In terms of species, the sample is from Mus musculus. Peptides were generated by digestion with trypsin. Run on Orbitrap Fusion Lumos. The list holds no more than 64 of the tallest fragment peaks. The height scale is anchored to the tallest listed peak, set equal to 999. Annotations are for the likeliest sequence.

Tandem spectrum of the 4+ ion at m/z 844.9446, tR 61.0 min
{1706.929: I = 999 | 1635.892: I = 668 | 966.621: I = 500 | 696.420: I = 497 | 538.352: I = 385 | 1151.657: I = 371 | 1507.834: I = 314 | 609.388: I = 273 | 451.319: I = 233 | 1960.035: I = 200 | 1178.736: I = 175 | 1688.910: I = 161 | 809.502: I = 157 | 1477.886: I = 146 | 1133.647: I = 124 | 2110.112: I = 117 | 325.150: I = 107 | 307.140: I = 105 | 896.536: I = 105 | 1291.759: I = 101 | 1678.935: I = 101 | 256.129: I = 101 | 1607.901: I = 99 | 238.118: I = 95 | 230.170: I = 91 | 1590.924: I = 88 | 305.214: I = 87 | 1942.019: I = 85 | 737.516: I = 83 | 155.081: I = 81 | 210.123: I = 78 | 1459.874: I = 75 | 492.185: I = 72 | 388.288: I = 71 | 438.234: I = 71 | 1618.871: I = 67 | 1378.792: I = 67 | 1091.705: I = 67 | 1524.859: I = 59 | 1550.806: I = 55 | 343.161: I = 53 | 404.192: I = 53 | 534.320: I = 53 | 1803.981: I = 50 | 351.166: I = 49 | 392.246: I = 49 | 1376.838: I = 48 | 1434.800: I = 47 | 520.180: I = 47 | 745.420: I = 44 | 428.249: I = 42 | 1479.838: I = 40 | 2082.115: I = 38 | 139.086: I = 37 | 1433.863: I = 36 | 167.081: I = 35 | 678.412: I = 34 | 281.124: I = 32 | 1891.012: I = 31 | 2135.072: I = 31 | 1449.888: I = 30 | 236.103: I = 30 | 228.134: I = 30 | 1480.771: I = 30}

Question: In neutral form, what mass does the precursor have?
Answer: 3375.749 Da, which is the difference m/z − 1.00728 multiplied by 4.

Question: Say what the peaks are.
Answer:
| m/z | ion |
|---|---|
| 451.32 | y1 +K[+304.2071] |
| 538.35 | y2 +S |
| 609.39 | y3 +A |
| 696.42 | y4 +S |
| 809.50 | y5 +L |
| 896.54 | y6 +S |
| 1151.66 | y9 +PGT |
| 392.25 | b1 +[+304.2071]-S |
| 534.32 | b3 +AA |
| 966.62 | b4 +K[+304.2071] |
| 1291.76 | b7 +PNN |
| 1378.79 | b8 +S |
| 1507.83 | b9 +E |
| 1635.89 | b10 +Q |
| 1706.93 | b11 +A |
| 1803.98 | b12 +P |
| 1891.01 | b13 +S |
| 678.41 | y4-H2O |
| 1133.65 | y9-H2O |
| 745.42 | b9-H2O^2 |
| 1618.87 | b10-NH3 |
| 1688.91 | b11-H2O |
| 1960.04 | b14-H3PO4 |
| 1479.84 | a9 |
| 1607.90 | a10 |
| 1678.94 | a11 |
| 155.08 | int. PG |
| 238.12 | int. APS-H2O |
| 256.13 | int. APS |
| 343.16 | int. PGTS |
| 520.18 | int. PSS[+79.9663]PA |
| 305.21 | intact tag |

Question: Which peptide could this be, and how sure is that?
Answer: [+304.2071]-SAAK[+304.2071]PNNSEQAPSS[+79.9663]PAPGTSLSASK[+304.2071]
Estimated confidence: 0.90
Lower-ranked matches: [+304.2071]-SAAK[+304.2071]PNNSEQAPS[+79.9663]SPAPGTSLSASK[+304.2071] 0.05

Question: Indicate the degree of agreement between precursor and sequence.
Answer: The expected m/z is 844.9446, making the error 0.0 ppm.

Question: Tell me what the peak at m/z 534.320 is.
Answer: m/z 534.320 is labelled b3, which refers to the first 3 residues (SAA), charge 1+.

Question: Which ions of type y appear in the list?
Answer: y1, y2, y3, y4, y5, y6 and y9.